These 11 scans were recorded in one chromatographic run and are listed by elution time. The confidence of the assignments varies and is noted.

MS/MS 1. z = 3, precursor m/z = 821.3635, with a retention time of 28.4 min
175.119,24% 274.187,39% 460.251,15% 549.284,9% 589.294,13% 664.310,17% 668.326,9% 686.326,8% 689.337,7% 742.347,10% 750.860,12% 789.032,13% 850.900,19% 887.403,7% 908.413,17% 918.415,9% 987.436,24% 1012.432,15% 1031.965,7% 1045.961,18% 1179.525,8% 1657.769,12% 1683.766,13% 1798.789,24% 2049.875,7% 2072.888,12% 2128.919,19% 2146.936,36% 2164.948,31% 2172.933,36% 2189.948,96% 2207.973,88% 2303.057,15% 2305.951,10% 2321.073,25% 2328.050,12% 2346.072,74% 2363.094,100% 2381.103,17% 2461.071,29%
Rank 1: (+304.21)-EDDAESGGRRS(+79.97)EAEEGEVR, 85%; or (+304.21)-EDDAES(+79.97)GGRRSEAEEGEVR, 10%
Modifications: a TMTpro tag on the N-terminus and phosphorylation on S11
Share of listed intensity explained: 23%
Protein's organism: Mus musculus
Residues whose order the peaks leave open: E1-D2, A4-R10, E12-E14, G16-E17
Fragment assignments, taking the likeliest candidate:
mz,ion
274.187,y_2
987.436,y_9-98
175.119,y_1
850.900,y_16-98^2
1045.961,b_17-98^2
664.310,b_3
908.413,y_17-98^2
460.251,y_4
589.294,y_5
750.860,y_14-98^2
549.284,b_2
918.415,y_8
689.337,b_10^2

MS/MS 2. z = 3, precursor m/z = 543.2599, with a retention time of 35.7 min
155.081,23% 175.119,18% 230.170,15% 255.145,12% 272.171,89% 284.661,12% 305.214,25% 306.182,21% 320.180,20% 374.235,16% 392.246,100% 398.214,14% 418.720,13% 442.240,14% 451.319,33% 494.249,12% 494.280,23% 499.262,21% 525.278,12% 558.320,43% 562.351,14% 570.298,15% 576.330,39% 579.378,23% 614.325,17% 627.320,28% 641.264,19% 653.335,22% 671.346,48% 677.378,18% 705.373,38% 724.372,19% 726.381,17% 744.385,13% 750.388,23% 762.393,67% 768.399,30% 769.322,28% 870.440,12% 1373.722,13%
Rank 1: (+304.21)-SPSEGPGATTS(+79.97)PR, 95%
Modifications: a TMTpro tag on the N-terminus and phosphorylation on S11
Share of listed intensity explained: 62%
Protein's organism: Mus musculus
Residues whose order the peaks leave open: P2-S3, G7-A8, T9-S11
Fragment assignments:
mz,ion
392.246,b_1
272.171,y_2
762.393,b_5
671.346,y_7-98
558.320,b_3-18
576.330,b_3
705.373,b_4
768.399,y_8-98
769.322,y_7
305.214,whole tag
155.081,internal-GP
641.264,y_5
175.119,y_1
677.378,a_4
614.325,y_6-98
442.240,y_4-98
744.385,b_5-18
255.145,y_2-17

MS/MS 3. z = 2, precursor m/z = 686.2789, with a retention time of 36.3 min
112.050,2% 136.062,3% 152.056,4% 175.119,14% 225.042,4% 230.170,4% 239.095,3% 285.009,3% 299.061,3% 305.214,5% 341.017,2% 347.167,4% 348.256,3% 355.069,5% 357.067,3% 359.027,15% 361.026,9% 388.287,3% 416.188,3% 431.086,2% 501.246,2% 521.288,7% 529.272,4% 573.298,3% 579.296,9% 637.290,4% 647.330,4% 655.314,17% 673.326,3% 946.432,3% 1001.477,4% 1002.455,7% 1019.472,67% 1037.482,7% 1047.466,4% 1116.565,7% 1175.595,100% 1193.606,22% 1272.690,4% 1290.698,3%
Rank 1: (+304.21)-TDGS(+79.97)IS(+79.97)GDR, 65%; or (+304.21)-T(+79.97)DGSIS(+79.97)GDR, 20%
Protein's organism: Mus musculus
Fragment assignments, taking the likeliest candidate:
mz,ion
175.119,y_1
521.288,b_2
305.214,whole tag
347.167,y_3
647.330,b_4-98
529.272,y_5-98
637.290,prec-98^2
416.188,y_4-98

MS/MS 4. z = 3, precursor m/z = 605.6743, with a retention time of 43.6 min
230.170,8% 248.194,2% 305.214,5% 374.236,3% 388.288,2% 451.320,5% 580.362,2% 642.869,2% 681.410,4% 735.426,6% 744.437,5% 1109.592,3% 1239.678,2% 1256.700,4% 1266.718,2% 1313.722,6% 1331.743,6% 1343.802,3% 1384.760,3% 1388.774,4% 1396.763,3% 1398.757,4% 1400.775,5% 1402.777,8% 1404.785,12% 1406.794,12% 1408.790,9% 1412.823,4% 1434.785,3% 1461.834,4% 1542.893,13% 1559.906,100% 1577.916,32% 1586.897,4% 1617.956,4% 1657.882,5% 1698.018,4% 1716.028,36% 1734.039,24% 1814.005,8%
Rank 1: (+304.21)-S(+79.97)TEK(+304.21)TEK(+304.21), 85%
Modifications: a TMTpro tag on the N-terminus, phosphorylation on S1, a TMTpro tag on K4 and a TMTpro tag on K7
Share of listed intensity explained: 6%
Protein's organism: Mus musculus
Residues whose order the peaks leave open: T2-K4
Fragment assignments:
mz,ion
451.320,y_1
305.214,whole tag
681.410,y_3
1343.802,y_6
580.362,y_2
1266.718,b_6-98

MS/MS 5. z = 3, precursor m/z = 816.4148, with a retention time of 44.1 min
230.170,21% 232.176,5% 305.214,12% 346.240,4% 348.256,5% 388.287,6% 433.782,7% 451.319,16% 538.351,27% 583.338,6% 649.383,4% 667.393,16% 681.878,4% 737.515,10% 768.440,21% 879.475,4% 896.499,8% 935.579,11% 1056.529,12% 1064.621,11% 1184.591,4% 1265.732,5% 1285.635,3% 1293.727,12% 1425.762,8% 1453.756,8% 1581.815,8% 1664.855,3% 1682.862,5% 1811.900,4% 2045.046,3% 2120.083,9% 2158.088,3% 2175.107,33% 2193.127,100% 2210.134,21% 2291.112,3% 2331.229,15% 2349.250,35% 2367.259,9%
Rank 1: (+304.21)-K(+304.21)ES(+79.97)ETQC(+57.02)QTESK(+304.21), 98%
Modifications: a TMTpro tag on the N-terminus, a TMTpro tag on K1, phosphorylation on S3, carbamidomethylation on C7 and a TMTpro tag on K12
Share of listed intensity explained: 42%
Protein's organism: Mus musculus
Residues whose order the peaks leave open: S3-E4
Fragment assignments:
mz,ion
538.351,y_2
768.440,y_4
667.393,y_3
451.319,y_1
1293.727,b_6-98
1056.529,y_6
305.214,whole tag
1064.621,b_4-98
935.579,b_3-98
737.515,b_1
896.499,y_5
1581.815,b_8-98
1453.756,b_7-98
433.782,b_2^2
583.338,b_5-98^2
1682.862,b_9-98
1184.591,y_7
1811.900,b_10-98
879.475,y_5-17
649.383,y_3-18
1285.635,y_8

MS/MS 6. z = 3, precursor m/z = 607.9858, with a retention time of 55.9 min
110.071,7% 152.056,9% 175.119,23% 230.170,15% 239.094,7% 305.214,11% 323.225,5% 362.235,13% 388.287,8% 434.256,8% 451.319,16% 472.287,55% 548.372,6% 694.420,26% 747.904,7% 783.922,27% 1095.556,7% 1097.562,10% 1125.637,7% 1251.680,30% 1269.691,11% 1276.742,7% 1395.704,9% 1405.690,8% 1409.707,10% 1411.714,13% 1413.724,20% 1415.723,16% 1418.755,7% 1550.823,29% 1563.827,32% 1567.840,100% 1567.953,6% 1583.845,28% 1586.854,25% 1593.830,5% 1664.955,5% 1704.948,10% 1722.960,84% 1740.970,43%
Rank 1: (+304.21)-EMEK(+304.21)GS(+79.97)PSLR, 90%
Modifications: a TMTpro tag on the N-terminus, a TMTpro tag on K4 and phosphorylation on S6
Share of listed intensity explained: 13%
Protein's organism: Mus musculus
Residues whose order the peaks leave open: M2-S6, P7-L9
Fragment assignments:
mz,ion
472.287,y_4
175.119,y_1
305.214,whole tag
434.256,b_1

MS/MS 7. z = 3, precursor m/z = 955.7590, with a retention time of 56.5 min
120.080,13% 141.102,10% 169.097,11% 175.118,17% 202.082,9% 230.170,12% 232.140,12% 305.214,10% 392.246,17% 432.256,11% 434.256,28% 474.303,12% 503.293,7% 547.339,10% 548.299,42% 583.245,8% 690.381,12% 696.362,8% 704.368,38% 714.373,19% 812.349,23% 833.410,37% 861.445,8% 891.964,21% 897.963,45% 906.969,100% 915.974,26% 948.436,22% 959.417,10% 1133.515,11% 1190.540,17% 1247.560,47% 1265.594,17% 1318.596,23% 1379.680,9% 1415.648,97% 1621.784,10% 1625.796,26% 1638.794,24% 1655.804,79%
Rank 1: (+304.21)-SSS(+79.97)PSFNSSGGAPAGGGQDEGGSASLGR, 80%; or (+304.21)-SS(+79.97)SPSFNSSGGAPAGGGQDEGGSASLGR, 15%
Protein's organism: Mus musculus
Fragment assignments, taking the likeliest candidate:
mz,ion
1415.648,y_16
1247.560,y_14
548.299,b_3-98
704.368,y_8
833.410,y_9
1318.596,y_15
812.349,b_5-18
948.436,y_10
175.118,y_1
392.246,b_1
1190.540,y_13
120.080,Imm-F
232.140,y_2
1133.515,y_12
432.256,y_4
169.097,internal-AP
305.214,whole tag
959.417,b_6-18
141.102,internal-AP-28
202.082,internal-NS
503.293,y_5

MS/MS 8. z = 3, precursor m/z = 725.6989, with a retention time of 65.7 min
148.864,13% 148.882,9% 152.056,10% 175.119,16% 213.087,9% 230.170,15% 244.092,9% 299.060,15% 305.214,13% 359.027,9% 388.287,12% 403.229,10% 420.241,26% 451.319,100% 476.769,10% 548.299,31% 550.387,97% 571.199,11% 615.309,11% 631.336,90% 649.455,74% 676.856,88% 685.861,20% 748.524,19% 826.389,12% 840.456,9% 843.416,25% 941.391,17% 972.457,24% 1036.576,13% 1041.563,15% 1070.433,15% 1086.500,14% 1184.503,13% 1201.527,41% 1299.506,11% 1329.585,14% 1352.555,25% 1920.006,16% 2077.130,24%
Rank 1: (+304.21)-DQT(+79.97)PDENDQVVVK(+304.21), 99%
Modifications: a TMTpro tag on the N-terminus, phosphorylation on T3 and a TMTpro tag on K13
Share of listed intensity explained: 64%
Protein's organism: Mus musculus
Residues whose order the peaks leave open: T3-D5, N7-D8
Fragment assignments:
mz,ion
451.319,y_1
550.387,y_2
631.336,b_3-98
649.455,y_3
1201.527,b_8-98
548.299,b_2
420.241,b_1
843.416,b_5-98
972.457,b_6-98
748.524,y_4
941.391,b_5
1070.433,b_6
1329.585,b_9-98
1086.500,b_7-98
305.214,whole tag
571.199,internal-PDEND
1299.506,b_8
213.087,internal-PD
244.092,internal-EN

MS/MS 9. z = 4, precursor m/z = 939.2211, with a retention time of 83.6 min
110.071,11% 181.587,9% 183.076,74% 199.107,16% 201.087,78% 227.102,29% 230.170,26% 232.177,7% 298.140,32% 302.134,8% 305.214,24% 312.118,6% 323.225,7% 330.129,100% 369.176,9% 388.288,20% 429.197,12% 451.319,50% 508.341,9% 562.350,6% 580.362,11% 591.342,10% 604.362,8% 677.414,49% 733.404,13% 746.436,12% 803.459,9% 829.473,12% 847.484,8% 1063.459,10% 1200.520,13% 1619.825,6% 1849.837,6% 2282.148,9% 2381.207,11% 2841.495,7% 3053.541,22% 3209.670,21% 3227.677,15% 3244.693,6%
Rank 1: (+42.01)-SAEVPEAASAEEQK(+304.21)EMEDK(+304.21)VTS(+79.97)PEK(+304.21), 85%
Modifications: acetylation on the N-terminus, a TMTpro tag on K14, a TMTpro tag on K19, phosphorylation on S22 and a TMTpro tag on K25
Share of listed intensity explained: 68%
Protein's organism: Mus musculus
Residues whose order the peaks leave open: S1-A2, P5-S22
Fragment assignments:
mz,ion
330.129,b_3
201.087,b_2
183.076,b_2-18
451.319,y_1
677.414,y_3
298.140,internal-PEA
227.102,internal-PE
305.214,whole tag
199.107,internal-PE-28
3227.677,y_21-98
429.197,b_4
746.436,y_4-98
580.362,y_2
369.176,internal-PEAA
302.134,a_3
847.484,y_5-98
312.118,b_3-18
562.350,y_2-18

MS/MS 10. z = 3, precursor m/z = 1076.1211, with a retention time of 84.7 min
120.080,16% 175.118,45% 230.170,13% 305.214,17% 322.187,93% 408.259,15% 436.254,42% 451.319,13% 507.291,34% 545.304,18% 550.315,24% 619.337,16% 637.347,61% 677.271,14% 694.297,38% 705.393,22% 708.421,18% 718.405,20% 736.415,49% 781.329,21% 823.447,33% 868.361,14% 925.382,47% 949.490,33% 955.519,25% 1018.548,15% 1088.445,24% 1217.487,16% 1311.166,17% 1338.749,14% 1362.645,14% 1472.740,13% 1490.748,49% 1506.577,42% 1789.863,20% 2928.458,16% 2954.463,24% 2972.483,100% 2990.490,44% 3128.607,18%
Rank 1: (+304.21)-SSASVSGS(+79.97)PSDGGFISSDEYGSSPC(+57.02)DFR, 95%
Modifications: a TMTpro tag on the N-terminus, phosphorylation on S8 and carbamidomethylation on C25
Share of listed intensity explained: 56%
Protein's organism: Mus musculus
Residues whose order the peaks leave open: S1-A3, G7-I15, S16-D18, P24-D26
Fragment assignments:
mz,ion
322.187,y_2
637.347,b_4
736.415,b_5
925.382,y_8
175.118,y_1
1506.577,y_13
694.297,y_5
949.490,b_8-98
823.447,b_6
550.315,b_3
1088.445,y_9
781.329,y_6
718.405,b_5-18
708.421,a_5
305.214,whole tag
1217.487,y_10
619.337,b_4-18
120.080,Imm-F
677.271,y_5-17
1362.645,b_13-98
868.361,y_7

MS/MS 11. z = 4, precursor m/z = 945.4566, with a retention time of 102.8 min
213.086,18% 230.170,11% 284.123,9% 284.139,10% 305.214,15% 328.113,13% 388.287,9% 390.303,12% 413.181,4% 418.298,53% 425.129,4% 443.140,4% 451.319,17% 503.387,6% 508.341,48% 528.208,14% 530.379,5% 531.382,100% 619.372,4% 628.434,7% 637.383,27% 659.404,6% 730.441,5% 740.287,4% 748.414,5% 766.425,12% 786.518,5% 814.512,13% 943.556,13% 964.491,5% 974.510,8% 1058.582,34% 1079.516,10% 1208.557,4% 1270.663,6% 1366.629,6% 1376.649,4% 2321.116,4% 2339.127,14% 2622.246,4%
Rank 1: (+304.21)-LLPWEDPDAPEK(+304.21)AEDGTEDS(+79.97)EEEGK(+304.21), 98%
Modifications: a TMTpro tag on the N-terminus, a TMTpro tag on K12, phosphorylation on S20 and a TMTpro tag on K25
Share of listed intensity explained: 89%
Protein's organism: Mus musculus
Residues whose order the peaks leave open: P7-D8, A9-E21
Fragment assignments:
mz,ion
531.382,b_2
418.298,b_1
508.341,y_2
1058.582,b_6
637.383,y_3
213.086,internal-DP
451.319,y_1
305.214,whole tag
528.208,internal-PWED
328.113,internal-DPD
943.556,b_5
814.512,b_4
766.425,y_4
390.303,a_1
1079.516,y_7-98
284.139,internal-PW
284.123,internal-PDA
974.510,internal-PEK(+304.21)AED
628.434,b_3
659.404,internal-PEK(+304.21)
1366.629,y_10-98
503.387,a_2
1270.663,b_8
748.414,y_4-18
786.518,a_4
730.441,internal-APEK(+304.21)
964.491,y_6-98
740.287,internal-PWEDPD
413.181,internal-PWE
619.372,y_3-18
1208.557,y_8-98

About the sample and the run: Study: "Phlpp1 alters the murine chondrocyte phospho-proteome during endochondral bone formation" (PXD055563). Organism: Mus musculus. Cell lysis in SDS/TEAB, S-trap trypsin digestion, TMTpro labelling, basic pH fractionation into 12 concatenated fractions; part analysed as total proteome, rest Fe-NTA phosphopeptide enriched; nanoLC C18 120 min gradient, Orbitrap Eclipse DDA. Sample conditions: material: chondrocytes; extract: phosphopeptide enriched (Fe-NTA); fraction: 08. The protease here was trypsin.